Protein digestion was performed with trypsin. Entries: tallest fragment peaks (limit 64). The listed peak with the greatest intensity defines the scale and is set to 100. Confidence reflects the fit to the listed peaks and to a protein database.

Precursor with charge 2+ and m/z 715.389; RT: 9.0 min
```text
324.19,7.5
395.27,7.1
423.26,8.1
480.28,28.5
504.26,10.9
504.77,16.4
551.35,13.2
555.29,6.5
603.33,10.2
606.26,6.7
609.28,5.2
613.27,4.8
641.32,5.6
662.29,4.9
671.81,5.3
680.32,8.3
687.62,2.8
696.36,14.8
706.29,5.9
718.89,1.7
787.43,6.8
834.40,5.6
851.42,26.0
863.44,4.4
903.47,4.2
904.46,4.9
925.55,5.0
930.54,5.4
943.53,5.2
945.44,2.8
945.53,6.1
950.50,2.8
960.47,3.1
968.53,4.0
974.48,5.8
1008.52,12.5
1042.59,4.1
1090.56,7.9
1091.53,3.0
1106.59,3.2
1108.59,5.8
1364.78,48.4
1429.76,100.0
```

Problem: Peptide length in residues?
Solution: Residue count: 13.

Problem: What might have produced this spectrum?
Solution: (pyro)-QIVVGVNKM(ox)DTVK, probability 99%

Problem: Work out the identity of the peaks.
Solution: b3 = 324.19; a4 = 395.27; b4 = 423.26; b5 = 480.28; y9++ = 504.26; y11++ = 603.33; y5 = 609.28; y7-CH4SO = 787.43; y7-NH3 = 834.40; y7 = 851.42; y8 = 950.50; b9 = 968.53; y10-CH4SO = 1042.59; y10 = 1106.59; precursor = 1429.76

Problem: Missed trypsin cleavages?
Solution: The peptide has 1, after K8.